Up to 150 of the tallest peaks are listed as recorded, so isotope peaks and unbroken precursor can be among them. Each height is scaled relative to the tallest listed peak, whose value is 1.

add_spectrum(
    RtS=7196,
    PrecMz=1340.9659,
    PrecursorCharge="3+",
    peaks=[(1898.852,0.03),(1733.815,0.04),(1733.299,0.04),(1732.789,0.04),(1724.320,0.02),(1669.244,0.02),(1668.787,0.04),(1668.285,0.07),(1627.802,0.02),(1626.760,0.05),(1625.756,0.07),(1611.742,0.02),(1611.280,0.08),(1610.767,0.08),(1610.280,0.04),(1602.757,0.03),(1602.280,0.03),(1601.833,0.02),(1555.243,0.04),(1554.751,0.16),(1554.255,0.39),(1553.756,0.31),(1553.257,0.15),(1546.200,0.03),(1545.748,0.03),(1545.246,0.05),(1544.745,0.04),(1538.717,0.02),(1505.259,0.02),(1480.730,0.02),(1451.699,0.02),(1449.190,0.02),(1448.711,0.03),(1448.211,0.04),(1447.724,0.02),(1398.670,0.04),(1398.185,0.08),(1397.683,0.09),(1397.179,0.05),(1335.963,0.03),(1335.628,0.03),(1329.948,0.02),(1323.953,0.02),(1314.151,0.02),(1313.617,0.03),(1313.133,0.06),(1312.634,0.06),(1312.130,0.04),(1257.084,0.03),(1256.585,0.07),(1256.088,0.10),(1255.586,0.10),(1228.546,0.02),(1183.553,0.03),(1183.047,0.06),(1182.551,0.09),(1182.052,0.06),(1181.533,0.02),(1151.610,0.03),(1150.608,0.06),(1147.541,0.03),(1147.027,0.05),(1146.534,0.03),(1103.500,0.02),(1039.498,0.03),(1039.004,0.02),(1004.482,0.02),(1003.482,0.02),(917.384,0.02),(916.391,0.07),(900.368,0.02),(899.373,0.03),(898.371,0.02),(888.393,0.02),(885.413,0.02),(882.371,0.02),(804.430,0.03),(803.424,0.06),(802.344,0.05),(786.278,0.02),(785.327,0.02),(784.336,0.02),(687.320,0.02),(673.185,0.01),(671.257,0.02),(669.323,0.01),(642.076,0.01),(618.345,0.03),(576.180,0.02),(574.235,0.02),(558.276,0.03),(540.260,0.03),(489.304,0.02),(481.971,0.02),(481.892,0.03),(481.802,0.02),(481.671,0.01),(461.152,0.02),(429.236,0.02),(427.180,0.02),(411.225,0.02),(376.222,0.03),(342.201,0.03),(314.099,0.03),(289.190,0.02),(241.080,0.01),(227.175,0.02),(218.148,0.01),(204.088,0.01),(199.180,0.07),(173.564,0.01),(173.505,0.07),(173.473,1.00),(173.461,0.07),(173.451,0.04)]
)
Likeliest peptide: LIDSEEDNPNTGLLFASEAHEISSGEDSFLGQELSAAK, probability 99%
Mods: none | Molecular formula: C172H266N44O67 | Calculated monoisotopic mass: 4019.8760 Da | Explained intensity: 53% | Bonds covered: 23 of 37 | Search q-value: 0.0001
Identified fragments: a2 = 199.18 | y2 = 218.15 | b2 = 227.18 | y3 = 289.19 | b3 = 342.20 | y4 = 376.22 | b4-H2O = 411.23 | b4 = 429.24 | DSEE internal = 461.15 | y5 = 489.30 | b5-H2O = 540.26 | b5 = 558.28 | y6 = 618.35 | b6 = 687.32 | b7-H2O = 784.34 | b7 = 802.34 | y8 = 803.42 | y8 13C = 804.43 | a8 = 888.39 | b8-H2O = 898.37 | b8-NH3 = 899.37 | b8 = 916.39 | y22 2+ = 1146.53 | y22 2+ 13C = 1147.03 | y11 = 1150.61 | y11 13C = 1151.61 | y23 2+ = 1182.05 | y23 2+ 13C = 1182.55 | y23 2+ 13C2 = 1183.05 | y23 2+ 13C3 = 1183.55 | b11 = 1228.55 | y24 2+ = 1255.59 | y24 2+ 13C = 1256.09 | y24 2+ 13C2 = 1256.59 | y24 2+ 13C3 = 1257.08 | y25 2+ = 1312.13 | y25 2+ 13C = 1312.63 | y25 2+ 13C2 = 1313.13 | y27 2+ = 1397.18 | y27 2+ 13C = 1397.68 | y27 2+ 13C2 = 1398.19 | y28 2+ = 1447.72 | y14 = 1451.70 | y15 = 1538.72 | y30-NH3 2+ = 1544.75 | y30-NH3 2+ 13C = 1545.25 | y30-NH3 2+ 13C2 = 1545.75 | y30 2+ = 1553.26 | y30 2+ 13C = 1553.76 | y30 2+ 13C2 = 1554.26 | y30 2+ 13C3 = 1554.75 | y31 2+ = 1610.28 | y16 = 1625.76 | y16 13C = 1626.76

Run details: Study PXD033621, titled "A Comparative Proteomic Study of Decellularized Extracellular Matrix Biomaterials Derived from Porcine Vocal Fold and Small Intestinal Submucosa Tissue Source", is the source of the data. Sample from Sus scrofa. Vocal fold dECM made by NaCl lysis, nuclease and isopropanol washes, then cryomilling. Lysates run as a single stacking gel band, reduced with DTT, alkylated with iodoacetic acid, trypsin digested. Nano-LC C18 3 h gradient, Orbitrap Fusion, HCD top speed. Sample conditions: material: small intestinal submucosa; treatment: decellularized (commercial). Protease for the digest: trypsin. Instrument of acquisition: Orbitrap Fusion.